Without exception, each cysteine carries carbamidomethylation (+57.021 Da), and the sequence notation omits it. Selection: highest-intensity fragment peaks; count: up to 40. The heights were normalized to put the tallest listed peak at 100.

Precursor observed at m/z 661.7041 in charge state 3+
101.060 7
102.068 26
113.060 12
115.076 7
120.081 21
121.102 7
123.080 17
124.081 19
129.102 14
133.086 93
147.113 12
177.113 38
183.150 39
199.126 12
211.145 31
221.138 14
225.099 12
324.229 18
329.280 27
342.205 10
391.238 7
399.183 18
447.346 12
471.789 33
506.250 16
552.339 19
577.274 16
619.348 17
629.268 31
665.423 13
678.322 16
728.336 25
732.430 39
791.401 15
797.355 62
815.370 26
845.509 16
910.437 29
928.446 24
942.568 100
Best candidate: N[Deamidated]HYGGVVSLIPLILDLMK
Chance of being right: 99%
Other candidates: none
Mods: deamidation on N1
Chemical formula: C92H151N21O25S
Intensity explained: 60%
Bond coverage: 10 of 17
Protein: Sperm acrosome-associated protein 9 (SPACA9, Q96E40)
Residues: 132-149
Taxon: Homo sapiens
Order not fixed by the main ion series: N1-V6, L14-D15, L16-M17
Ions assigned: y1 = 147.113; y3 = 391.238; y5 = 619.348; y6 = 732.430; y7 = 845.509; y8 = 942.568; y8++ = 471.789; b6 = 629.268; b7 = 728.336; b8 = 815.370; b9 = 928.446; y1-H2O = 129.102; b8-H2O = 797.355; b8-H2O++ = 399.183; b9-H2O = 910.437; a2 = 225.099; internal IP-CO = 183.150; internal IP = 211.145; internal LIP = 324.229; internal PLILD = 552.339; internal PLILDL = 665.423

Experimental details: Organism(s): Homo sapiens. The proteins were cleaved with trypsin. Spectra were acquired by HCD fragmentation.